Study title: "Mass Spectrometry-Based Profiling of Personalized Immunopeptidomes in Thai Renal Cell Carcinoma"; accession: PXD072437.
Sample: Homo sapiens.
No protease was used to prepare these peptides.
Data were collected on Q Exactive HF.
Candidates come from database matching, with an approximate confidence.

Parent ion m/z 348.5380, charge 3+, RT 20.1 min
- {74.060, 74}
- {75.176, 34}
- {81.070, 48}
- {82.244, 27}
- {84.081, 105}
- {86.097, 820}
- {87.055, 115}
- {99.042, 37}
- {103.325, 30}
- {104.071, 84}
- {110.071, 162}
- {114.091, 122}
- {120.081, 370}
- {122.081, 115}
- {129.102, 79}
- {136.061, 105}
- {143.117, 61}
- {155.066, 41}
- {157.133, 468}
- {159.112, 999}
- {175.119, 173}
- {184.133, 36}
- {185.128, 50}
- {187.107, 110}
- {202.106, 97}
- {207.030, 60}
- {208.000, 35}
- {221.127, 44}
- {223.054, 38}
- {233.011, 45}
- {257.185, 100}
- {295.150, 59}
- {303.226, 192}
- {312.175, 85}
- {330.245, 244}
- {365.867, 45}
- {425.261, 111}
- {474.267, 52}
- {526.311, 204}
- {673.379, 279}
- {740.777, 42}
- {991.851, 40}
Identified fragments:
| m/z | ion |
|---|---|
| 159.112 | a2 |
| 86.097 | imm. L/I |
| 157.133 | int AI-CO |
| 120.081 | imm. F |
| 673.379 | y5 |
| 526.311 | y4 |
| 175.119 | y1 |
| 110.071 | imm. H |
| 425.261 | y3 |
| 187.107 | b2 |
| 312.175 | y2 |
| 74.060 | imm. T |
| 295.150 | y2-NH3 |
| 185.128 | int AI |
Leading candidate: SVAIFTIHR
Certainty: 99%
Formula: C48H78N14O12; Precursor error: -0.2 ppm; Matched intensity: 66%; Organism: Homo sapiens; Neutral mass: 1042.592 Da